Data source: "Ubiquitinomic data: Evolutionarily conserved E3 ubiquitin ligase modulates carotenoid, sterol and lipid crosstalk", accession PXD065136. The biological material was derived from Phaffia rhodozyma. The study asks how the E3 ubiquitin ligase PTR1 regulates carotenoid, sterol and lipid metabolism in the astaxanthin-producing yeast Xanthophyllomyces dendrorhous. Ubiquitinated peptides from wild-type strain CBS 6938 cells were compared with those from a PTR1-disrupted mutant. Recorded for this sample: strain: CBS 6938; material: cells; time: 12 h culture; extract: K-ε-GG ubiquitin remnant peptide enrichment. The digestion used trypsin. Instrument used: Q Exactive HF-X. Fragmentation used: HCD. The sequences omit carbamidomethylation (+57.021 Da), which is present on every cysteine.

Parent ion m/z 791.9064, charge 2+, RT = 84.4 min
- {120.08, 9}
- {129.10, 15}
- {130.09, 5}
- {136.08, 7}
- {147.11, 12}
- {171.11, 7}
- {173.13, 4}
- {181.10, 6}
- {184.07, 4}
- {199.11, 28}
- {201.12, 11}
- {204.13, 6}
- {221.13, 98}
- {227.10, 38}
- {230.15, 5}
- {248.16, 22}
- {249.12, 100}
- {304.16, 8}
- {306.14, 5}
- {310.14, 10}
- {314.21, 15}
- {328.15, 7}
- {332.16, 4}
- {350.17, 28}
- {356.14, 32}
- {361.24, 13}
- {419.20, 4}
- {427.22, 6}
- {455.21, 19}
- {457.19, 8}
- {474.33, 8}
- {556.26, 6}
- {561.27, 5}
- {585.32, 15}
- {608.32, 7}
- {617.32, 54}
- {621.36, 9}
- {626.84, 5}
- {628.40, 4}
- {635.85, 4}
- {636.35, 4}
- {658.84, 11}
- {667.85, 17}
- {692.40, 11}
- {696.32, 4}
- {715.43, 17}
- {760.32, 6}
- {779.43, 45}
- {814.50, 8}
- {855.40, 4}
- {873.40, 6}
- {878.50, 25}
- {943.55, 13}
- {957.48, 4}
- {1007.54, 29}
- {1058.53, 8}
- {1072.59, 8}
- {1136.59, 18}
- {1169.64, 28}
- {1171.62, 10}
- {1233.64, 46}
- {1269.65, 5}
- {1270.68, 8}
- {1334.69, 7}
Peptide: TFTPEEVSAM(+15.99)ILTK
ID confidence: secure
Molecular formula: C70H115N15O24S; Calculated monoisotopic mass: 1581.7960 Da; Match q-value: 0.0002; Measured neutral mass: 1581.798 Da
Identified fragments:
- {120.08, 9} (imm(F))
- {129.10, 15} (y1-H2O)
- {130.09, 5} (y1-NH3)
- {136.08, 7} (none)
- {147.11, 12} (y1)
- {171.11, 7} (int(TP-CO))
- {173.13, 4} (none)
- {181.10, 6} (int(TP-H2O))
- {184.07, 4} (none)
- {199.11, 28} (int(TP))
- {201.12, 11} (none)
- {204.13, 6} (none)
- {221.13, 98} (a2)
- {227.10, 38} (int(PE))
- {230.15, 5} (y2-H2O)
- {248.16, 22} (y2)
- {249.12, 100} (b2)
- {304.16, 8} (none)
- {306.14, 5} (none)
- {310.14, 10} (int(TPE-H2O))
- {314.21, 15} (none)
- {328.15, 7} (int(TPE))
- {332.16, 4} (b3-H2O)
- {350.17, 28} (b3)
- {356.14, 32} (int(PEE))
- {361.24, 13} (y3)
- {419.20, 4} (int(SAM(+15.99)I))
- {427.22, 6} (none)
- {455.21, 19} (int(PEEV))
- {457.19, 8} (int(TPEE))
- {474.33, 8} (y4)
- {556.26, 6} (none)
- {561.27, 5} (none)
- {585.32, 15} (y11-CH4SO 2+)
- {608.32, 7} (y11-H2O 2+)
- {617.32, 54} (y11 2+)
- {621.36, 9} (y5)
- {626.84, 5} (none)
- {628.40, 4} (y6-CH4SO)
- {635.85, 4} (y12-CH4SO 2+)
- {636.35, 4} (y12-CH4SO 2+ M+1)
- {658.84, 11} (y12-H2O 2+)
- {667.85, 17} (y12 2+)
- {692.40, 11} (y6)
- {696.32, 4} (none)
- {715.43, 17} (y7-CH4SO)
- {760.32, 6} (none)
- {779.43, 45} (y7)
- {814.50, 8} (y8-CH4SO)
- {855.40, 4} (none)
- {873.40, 6} (b8-H2O)
- {878.50, 25} (y8)
- {943.55, 13} (y9-CH4SO)
- {957.48, 4} (none)
- {1007.54, 29} (y9)
- {1058.53, 8} (none)
- {1072.59, 8} (y10-CH4SO)
- {1136.59, 18} (y10)
- {1169.64, 28} (y11-CH4SO)
- {1171.62, 10} (none)
- {1233.64, 46} (y11)
- {1269.65, 5} (none)
- {1270.68, 8} (y12-CH4SO)
- {1334.69, 7} (y12)